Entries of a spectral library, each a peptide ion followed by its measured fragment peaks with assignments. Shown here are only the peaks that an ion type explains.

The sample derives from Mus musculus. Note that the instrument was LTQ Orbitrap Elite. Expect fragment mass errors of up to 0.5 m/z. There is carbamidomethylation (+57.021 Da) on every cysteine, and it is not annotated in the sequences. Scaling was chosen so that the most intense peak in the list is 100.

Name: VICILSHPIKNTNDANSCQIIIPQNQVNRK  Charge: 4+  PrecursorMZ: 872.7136
373.19 (16) "b3", 492.25 (30) "y8 2+",
644.50 (12) "y5", 803.67 (15) "b14 2+",
805.51 (18) "b7-H2O", 906.73 (25) "y15 2+",
935.02 (13) "y24 3+", 942.22 (24) "y16 2+",
983.60 (91) "y8", 984.58 (41) "y8 iso1",
999.89 (28) "y17 2+", 1033.63 (18) "b9",
1034.71 (13) "b9 iso1", 1056.83 (25) "y18 2+",
1083.79 (15) "b19 2+", 1092.88 (100) "y28 3+",
1096.51 (21) "y9", 1140.55 (19) "b20 2+",
1187.68 (38) "b21-H2O 2+", 1196.54 (13) "b21 2+"
Chance of being right: 99%

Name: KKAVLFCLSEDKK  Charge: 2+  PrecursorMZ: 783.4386
540.37 (11) "b5", 646.66 (14) "b11 2+ or y11-H2O 2+",
687.55 (17) "b6", 710.76 (94) "b12 2+ or y12-H2O 2+",
719.66 (92) "y12 2+ or y6", 774.73 (100) "prec-H2O 2+",
879.52 (14) "y7", 880.58 (7) "y7 iso1",
960.67 (9) "b8", 1026.63 (25) "y8",
1027.76 (9) "y8 iso1", 1047.69 (10) "b9",
1048.73 (7) "b9 iso1", 1139.65 (23) "y9",
1140.61 (14) "y9 iso1", 1176.73 (12) "b10",
1238.87 (10) "y10", 1239.87 (7) "y10 iso1",
1273.85 (7) "b11-H2O", 1291.79 (54) "b11",
1292.84 (30) "b11 iso1", 1309.80 (23) "y11",
1310.81 (10) "y11 iso1"
Chance of being right: 99%